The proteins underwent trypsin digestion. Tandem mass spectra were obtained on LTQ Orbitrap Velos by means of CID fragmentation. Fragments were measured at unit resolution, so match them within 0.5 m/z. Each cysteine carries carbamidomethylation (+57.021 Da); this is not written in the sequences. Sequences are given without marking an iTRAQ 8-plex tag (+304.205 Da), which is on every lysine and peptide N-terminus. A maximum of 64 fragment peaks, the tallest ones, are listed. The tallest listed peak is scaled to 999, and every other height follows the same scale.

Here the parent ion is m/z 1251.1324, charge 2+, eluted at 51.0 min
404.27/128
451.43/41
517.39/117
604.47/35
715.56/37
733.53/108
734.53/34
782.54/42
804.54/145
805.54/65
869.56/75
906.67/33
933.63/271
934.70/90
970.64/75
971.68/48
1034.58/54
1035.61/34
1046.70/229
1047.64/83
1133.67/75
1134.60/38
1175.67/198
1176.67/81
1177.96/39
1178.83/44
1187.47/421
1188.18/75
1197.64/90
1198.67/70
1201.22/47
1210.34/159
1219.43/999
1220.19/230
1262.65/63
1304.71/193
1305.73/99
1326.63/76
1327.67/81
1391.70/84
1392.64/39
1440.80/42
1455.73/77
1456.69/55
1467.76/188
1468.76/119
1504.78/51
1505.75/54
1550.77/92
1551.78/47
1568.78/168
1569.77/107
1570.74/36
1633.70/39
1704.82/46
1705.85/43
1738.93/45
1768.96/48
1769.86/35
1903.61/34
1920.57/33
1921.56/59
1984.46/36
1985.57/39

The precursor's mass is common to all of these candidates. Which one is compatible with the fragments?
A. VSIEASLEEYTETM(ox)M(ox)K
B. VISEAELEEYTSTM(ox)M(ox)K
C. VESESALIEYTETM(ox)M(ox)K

Select B (VISEAELEEYTSTM(ox)M(ox)K).

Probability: 99%
Fragment ions:
ion	m/z
y1 +K	451.43
y6	1034.58
y7 +Y	1197.64
y8 +E	1326.63
y9 +E	1455.73
y10 +L	1568.78
y12 +AE	1768.96
b1 +V	404.27
b2 +I	517.39
b3 +S	604.47
b4 +E	733.53
b5 +A	804.54
b7 +EL	1046.70
b8 +E	1175.67
b9 +E	1304.71
b10 +Y	1467.76
b4-H2O	715.56
b13-H2O	1738.93
b6 or y5	933.63
y10-H2O or b11-H2O	1550.77
b4 13C	734.53
b5 13C	805.54
y6 13C	1035.61
b7 13C	1047.64
b8 13C	1176.67
y7 13C	1198.67
b9 13C	1305.73
y9 13C	1456.69
b10 13C	1468.76
y10 13C	1569.77
y12 13C	1769.86